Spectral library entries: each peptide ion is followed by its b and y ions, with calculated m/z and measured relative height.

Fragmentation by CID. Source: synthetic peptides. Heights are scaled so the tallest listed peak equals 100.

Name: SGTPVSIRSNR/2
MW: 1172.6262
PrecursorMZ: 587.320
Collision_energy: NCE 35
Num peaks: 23
175.119 10 y1
246.108 10 b3
289.162 4 y2
323.193 4 y5²⁺
366.709 10 y6²⁺
376.194 29 y3
416.243 4 y7²⁺
442.230 6 b5
443.243 4 b9²⁺
464.770 100 y8²⁺
500.265 4 b10²⁺
515.294 27 y9²⁺
529.262 18 b6
532.295 8 y4
543.804 10 y10²⁺
642.346 2 b7
645.379 4 y5
732.411 10 y6
798.447 14 b8
831.480 4 y7
885.479 4 b9
928.532 12 y8
999.522 45 b10

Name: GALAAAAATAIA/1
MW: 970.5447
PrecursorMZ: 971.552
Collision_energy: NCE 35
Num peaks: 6
384.224 1 b5
526.298 2 b7
597.336 4 b8
698.383 6 b9
769.420 30 b10
882.504 100 b11

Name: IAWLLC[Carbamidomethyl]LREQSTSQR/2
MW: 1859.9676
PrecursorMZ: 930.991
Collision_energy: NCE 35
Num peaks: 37
303.178 4 y2
371.208 54 b3
390.210 11 y3
418.199 1 y7²⁺
484.292 33 b4
491.257 19 y4
496.249 6 y8²⁺
513.799 3 b8²⁺
552.791 21 y9²⁺
578.289 33 y5
597.376 14 b5
632.807 6 y10²⁺
642.350 3 b10²⁺
685.866 3 b11²⁺
689.349 40 y11²⁺
706.348 100 y6
736.390 3 b12²⁺
745.891 21 y12²⁺
757.407 19 b6
779.906 6 b13²⁺
835.390 86 y7
838.930 29 y13²⁺
843.935 7 b14²⁺
870.491 18 b7
874.449 18 y14²⁺
991.492 7 y8
1026.592 53 b8
1104.576 6 y9
1155.634 85 b9
1264.606 6 y10
1283.693 40 b10
1370.725 22 b11
1377.690 4 y11
1471.773 19 b12
1490.774 6 y12
1558.805 17 b13
1686.863 54 b14

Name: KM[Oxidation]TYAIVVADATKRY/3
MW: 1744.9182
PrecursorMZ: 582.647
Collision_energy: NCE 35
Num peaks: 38
182.081 6 y1
270.628 1 b4²⁺
276.138 2 b2
284.166 3 y4²⁺
319.685 13 y5²⁺
338.182 7 y2
362.689 2 b6²⁺
377.185 9 b3
412.717 28 y7²⁺
461.757 22 b8²⁺
466.277 11 y3
497.276 5 b9²⁺
511.785 10 y9²⁺
540.249 5 b4
554.789 3 b10²⁺
567.325 19 y4
568.327 23 y10²⁺
590.308 1 b11²⁺
603.846 6 y11²⁺
611.286 9 b5
638.362 21 y5
640.831 4 b12²⁺
685.377 11 y12²⁺
704.879 2 b13²⁺
724.370 39 b6
735.901 56 y13²⁺
753.389 46 y6
782.929 16 b14²⁺
809.419 100 y14²⁺
823.438 41 b7
824.426 70 y7
922.507 6 b8
923.495 24 y8
993.544 1 b9
1022.563 8 y9
1108.571 3 b10
1135.647 1 y10
1206.684 1 y11

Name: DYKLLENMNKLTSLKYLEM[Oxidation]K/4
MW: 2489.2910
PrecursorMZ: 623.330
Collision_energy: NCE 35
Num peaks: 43
279.098 2 b2
294.148 14 y2
350.173 5 y5²⁺
407.193 5 b3
414.220 5 y6²⁺
423.191 5 y3
470.762 5 y7²⁺
488.590 2 b12³⁺
495.278 2 y12³⁺
514.278 5 y8²⁺
520.277 11 b4
536.275 14 y4
538.958 5 y13³⁺
555.296 7 b14³⁺
561.268 2 b9²⁺
564.802 9 y9²⁺
576.972 32 y14³⁺
597.994 7 b15³⁺
633.361 7 b5
652.348 7 b16³⁺
657.681 11 y16³⁺
681.858 7 b11²⁺
685.392 11 y11²⁺
690.043 7 b17³⁺
695.376 100 y17³⁺
699.338 30 y5
732.382 9 b12²⁺
733.057 20 b18³⁺
738.074 55 y18³⁺
742.413 18 y12²⁺
762.403 14 b6
775.898 11 b13²⁺
782.069 5 b19³⁺
792.429 5 y19³⁺
807.933 7 y13²⁺
827.433 9 y6
832.440 14 b14²⁺
864.955 9 y14²⁺
876.446 5 b7
896.487 9 b15²⁺
929.476 7 y15²⁺
1034.561 2 b17²⁺
1042.560 2 y17²⁺

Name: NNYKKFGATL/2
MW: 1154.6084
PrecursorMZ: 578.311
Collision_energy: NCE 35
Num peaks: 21
229.093 30 b2
233.150 19 y2
304.187 2 y3
361.208 2 y4
382.737 1 y7²⁺
392.156 52 b3
398.211 3 b6²⁺
462.240 5 b8²⁺
464.269 12 y8²⁺
508.277 13 y5
512.764 33 b9²⁺
520.251 4 b4
521.290 94 y9²⁺
636.372 56 y6
648.346 9 b5
764.466 100 y7
795.415 11 b6
852.436 5 b7
923.473 21 b8
927.530 42 y8
1024.521 3 b9